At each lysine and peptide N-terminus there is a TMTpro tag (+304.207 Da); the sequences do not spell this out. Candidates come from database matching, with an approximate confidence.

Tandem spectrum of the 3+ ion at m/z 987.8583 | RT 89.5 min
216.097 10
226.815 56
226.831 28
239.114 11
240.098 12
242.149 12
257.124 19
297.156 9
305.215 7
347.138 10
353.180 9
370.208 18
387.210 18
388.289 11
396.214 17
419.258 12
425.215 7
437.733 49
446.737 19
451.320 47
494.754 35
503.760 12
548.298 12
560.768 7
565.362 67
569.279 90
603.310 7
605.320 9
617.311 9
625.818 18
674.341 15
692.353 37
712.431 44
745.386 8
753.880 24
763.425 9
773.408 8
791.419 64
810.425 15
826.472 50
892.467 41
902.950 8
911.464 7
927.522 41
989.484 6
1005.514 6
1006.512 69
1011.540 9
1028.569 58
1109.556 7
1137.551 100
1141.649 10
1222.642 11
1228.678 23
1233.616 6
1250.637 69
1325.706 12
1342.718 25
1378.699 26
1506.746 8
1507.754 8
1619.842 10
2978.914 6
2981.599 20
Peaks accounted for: 451.320 = y1 +K, 565.362 = y2 +N, 712.431 = y3 +F, 826.472 = y4 +N, 927.522 = y5 +T, 1028.569 = y6 +T, 1141.649 = y7 +L, 1228.678 = y8 +S, 1342.718 = y9 +N, 419.258 = b1 +N, 548.298 = b2 +E, 605.320 = b3 +G, 692.353 = b4 +S, 791.419 = b5 +V, 892.467 = b6 +T, 1006.512 = b7 +N, 1137.551 = b8 +M, 1250.637 = b9 +I, 1378.699 = b10 +Q, 1506.746 = b11 +Q, 1619.842 = b12 +L, 1011.540 = y6-NH3, 1325.706 = y9-NH3, 674.341 = b4-H2O, 773.408 = b5-H2O, 989.484 = b7-NH3, 1233.616 = b9-NH3, 763.425 = a5, 1109.556 = a8, 1222.642 = a9, 216.097 = int TN, 242.149 = int IQ, 257.124 = int QQ, 347.138 = int TNM, 370.208 = int IQQ, 305.215 = intact tag, 1507.754 = b11 isotope
Assignment: NEGSVTNMIQQLNSLTTNFNK - 99%
Mods: only the fixed ones; Bonds covered: 20 of 20; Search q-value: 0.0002; Organism: Bdellovibrio bacteriovorus; Neutral mass: 2960.553 Da; Residues the ladder does not order: none

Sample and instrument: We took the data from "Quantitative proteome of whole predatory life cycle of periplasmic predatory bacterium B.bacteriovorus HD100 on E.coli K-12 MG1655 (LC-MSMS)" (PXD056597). Sample origin: Bdellovibrio bacteriovorus HD100. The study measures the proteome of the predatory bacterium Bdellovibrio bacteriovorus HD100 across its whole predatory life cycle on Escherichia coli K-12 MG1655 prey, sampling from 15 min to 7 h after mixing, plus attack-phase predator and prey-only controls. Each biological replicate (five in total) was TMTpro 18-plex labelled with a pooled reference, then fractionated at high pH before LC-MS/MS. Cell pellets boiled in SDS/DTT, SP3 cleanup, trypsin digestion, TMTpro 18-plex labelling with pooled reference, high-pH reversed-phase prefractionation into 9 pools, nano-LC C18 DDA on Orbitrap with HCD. The sample: strain: HD100 and K-12 MG1655; material: cell pellet; genotype: wild type; medium: Ca/HEPES buffer. Digestion enzyme: trypsin. Mass spectrometer used: Orbitrap Fusion Lumos.